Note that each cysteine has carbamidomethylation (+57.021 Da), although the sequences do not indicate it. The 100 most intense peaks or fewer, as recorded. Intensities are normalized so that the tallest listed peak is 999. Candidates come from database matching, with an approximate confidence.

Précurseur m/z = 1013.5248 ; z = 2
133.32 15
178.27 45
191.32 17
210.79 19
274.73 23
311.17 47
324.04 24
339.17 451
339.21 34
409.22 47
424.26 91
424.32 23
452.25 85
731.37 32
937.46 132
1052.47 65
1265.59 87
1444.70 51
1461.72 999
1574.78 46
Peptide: (pyro)-QVQIIPVNVDLHYDYAR (confidence 90%)
Modifications: cyclisation to pyroglutamate on the N-terminus | Formula: C93H140N24O27 | Calculated monoisotopic mass: 2025.0320 Da | Share of listed intensity explained: 91% | Bond coverage: 7 of 16 | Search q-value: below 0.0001 | Species: Staphylococcus aureus
Annotation:
409.22  y3
937.46  y7
1052.47  y8
1265.59  y10
1461.72  y12
731.37  y12++
1574.78  y13
339.17  b3
452.25  b4
1444.70  y12-NH3
311.17  a3
424.26  a4

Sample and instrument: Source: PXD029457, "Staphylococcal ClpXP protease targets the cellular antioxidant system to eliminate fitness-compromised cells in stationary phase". The sample was sourced from Staphylococcus aureus. The study asks how Staphylococcus aureus maintains population fitness in stationary phase after growth with excess glucose, proposing that acetate-induced protein damage triggers ClpXP-dependent cell death by degrading antioxidant capacity. Proteomes of a clpP mutant and wild type were compared in stationary phase, with three biological replicates per group. enzyme=trypsin. Measured on Orbitrap Fusion Lumos.